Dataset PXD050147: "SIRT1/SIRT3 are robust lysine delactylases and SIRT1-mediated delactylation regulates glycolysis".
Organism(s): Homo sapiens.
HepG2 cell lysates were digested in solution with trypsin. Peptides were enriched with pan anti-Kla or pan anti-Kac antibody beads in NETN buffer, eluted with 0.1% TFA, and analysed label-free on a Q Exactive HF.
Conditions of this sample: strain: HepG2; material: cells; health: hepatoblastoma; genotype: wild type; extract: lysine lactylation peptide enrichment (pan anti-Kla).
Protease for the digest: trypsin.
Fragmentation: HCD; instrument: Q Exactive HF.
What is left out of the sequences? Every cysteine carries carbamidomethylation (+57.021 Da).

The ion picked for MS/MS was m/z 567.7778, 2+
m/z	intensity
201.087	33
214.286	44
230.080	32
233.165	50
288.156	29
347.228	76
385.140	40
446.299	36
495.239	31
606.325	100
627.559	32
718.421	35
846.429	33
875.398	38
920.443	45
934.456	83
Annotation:
| m/z | ion |
|---|---|
| 347.23 | y2 |
| 446.30 | y3 |
| 606.33 | y4 |
| 934.46 | y7 |
| 201.09 | b2 |
Top candidate: AEDNVCVK[+72.0211]K
Confidence: probable, 85%
Other possibilities: AEDNVCVKK[+72.0211], outside chance, 5%
The peaks do not settle the modification site.
PTMs: lactylation on K8
Elemental formula: C46H79N13O18S
Error: +2.1 ppm
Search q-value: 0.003
Taxon: Homo sapiens
Measured neutral mass: 1133.541 Da
Residues whose order the peaks leave open: A1-E2, D3-V5, K8-K9